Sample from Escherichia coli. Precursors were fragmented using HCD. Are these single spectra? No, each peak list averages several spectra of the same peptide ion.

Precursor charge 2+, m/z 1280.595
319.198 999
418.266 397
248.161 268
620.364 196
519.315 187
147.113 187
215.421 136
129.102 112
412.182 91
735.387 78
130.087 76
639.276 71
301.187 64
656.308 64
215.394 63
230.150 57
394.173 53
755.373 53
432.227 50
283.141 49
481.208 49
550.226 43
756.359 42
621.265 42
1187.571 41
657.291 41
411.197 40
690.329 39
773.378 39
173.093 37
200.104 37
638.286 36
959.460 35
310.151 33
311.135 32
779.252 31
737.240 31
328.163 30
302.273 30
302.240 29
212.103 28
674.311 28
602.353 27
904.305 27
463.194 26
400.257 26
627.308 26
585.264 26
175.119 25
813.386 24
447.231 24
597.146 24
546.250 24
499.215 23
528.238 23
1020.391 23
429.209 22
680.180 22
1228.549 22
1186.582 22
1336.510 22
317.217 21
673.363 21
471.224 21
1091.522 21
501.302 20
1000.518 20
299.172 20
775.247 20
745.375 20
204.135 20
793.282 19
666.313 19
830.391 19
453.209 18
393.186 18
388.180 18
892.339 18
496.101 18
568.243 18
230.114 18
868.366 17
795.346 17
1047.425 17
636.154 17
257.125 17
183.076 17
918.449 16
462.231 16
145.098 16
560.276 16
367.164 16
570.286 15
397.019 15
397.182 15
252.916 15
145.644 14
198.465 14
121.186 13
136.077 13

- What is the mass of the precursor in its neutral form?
  (m/z − 1.00728) × 2 = 2559.175 Da.

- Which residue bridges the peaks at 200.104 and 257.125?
  The step is 57.021; glycine (G) has residue mass 57.021 and matches it.

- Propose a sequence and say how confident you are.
  QAGATSSAVGFNIQLNDC(triox)DTTVATK - confident, 99%

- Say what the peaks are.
  129.102 y1-H2O
130.087 y1-NH3
145.098 int(AT-CO)
147.113 y1
173.093 int(AT)
183.076 b2-NH3
200.104 b2
212.103 int(GAT-H2O)
230.114 int(GAT)
230.150 y2-H2O
248.161 y2
257.125 b3
301.187 y3-H2O
310.151 b4-H2O
311.135 b4-NH3
319.198 y3
328.163 b4
400.257 y4-H2O
411.197 b5-H2O
412.182 b5-NH3
418.266 y4
429.209 b5
432.227 int(GFNI)
471.224 int(QLND)
496.101 int(NDC(triox)D)
499.215 b6-NH3
501.302 y5-H2O
519.315 y5
585.264 b7-H2O
602.353 y6-H2O
620.364 y6
656.308 b8-H2O
657.291 b8-NH3
674.311 b8
735.387 y7
745.375 a9
755.373 b9-H2O
756.359 b9-NH3
773.378 b9
830.391 b10
868.366 y8-H2O
959.460 b11-H2O
1091.522 b12
1186.582 b13-H2O
1187.571 b13-NH3
1228.549 y11

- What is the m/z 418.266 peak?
  That's y4 at m/z 418.266, in other words the last 4 residues (VATK), charge 1+.